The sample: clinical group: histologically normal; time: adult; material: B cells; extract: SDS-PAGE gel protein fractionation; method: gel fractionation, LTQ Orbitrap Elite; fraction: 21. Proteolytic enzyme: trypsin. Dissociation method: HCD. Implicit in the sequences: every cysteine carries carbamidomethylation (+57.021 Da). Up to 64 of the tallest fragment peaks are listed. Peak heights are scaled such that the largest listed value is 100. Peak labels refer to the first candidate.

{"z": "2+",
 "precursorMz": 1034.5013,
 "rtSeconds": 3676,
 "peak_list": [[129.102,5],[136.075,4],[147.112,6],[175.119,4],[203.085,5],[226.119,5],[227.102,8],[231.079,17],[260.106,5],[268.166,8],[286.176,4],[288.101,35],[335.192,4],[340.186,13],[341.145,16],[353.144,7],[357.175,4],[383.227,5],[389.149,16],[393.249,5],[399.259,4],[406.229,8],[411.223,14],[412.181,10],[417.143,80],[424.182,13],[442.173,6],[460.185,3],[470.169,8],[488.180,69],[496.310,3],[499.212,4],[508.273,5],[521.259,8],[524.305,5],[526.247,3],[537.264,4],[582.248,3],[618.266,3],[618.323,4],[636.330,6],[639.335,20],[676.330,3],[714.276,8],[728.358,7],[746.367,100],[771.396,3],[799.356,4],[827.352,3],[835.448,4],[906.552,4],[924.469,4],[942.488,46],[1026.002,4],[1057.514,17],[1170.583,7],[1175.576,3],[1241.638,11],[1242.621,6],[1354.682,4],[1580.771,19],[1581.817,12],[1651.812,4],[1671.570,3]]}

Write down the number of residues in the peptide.
It has 20 residues.

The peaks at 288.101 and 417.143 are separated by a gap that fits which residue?
Here the gap is 129.042, a match for glutamate (E) with its residue mass of 129.043.

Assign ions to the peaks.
{"y1": 147.112, "y3": 335.192, "y4": 406.229, "y5": 521.259, "y7": 746.367, "y9": 942.488, "y10": 1057.514, "y12": 1241.638, "b2": 231.079, "b3": 288.101, "b4": 417.143, "b5": 488.180, "b7": 714.276, "b8": 827.352, "y1-H2O": 129.102, "y7-H2O": 728.358, "y9-H2O": 924.469, "b5-H2O": 470.169, "a2": 203.085, "a3": 260.106, "a4": 389.149, "a5": 460.185, "internal-PQ": 226.119, "internal-PE": 227.102, "internal-PEL": 340.186, "internal-PQD": 341.145, "internal-APEL": 411.223, "internal-PQDA": 412.181, "internal-PQDAS": 499.212, "internal-PELAL": 524.305, "internal-PVPQD": 537.264, "internal-PELALD": 639.335}

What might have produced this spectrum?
{"[Acetyl]-MGGEAPELALDPVPQDASTK": "99%"}

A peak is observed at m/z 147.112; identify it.
That's y1 at m/z 147.112, in other words the last residue (K), charge 1+.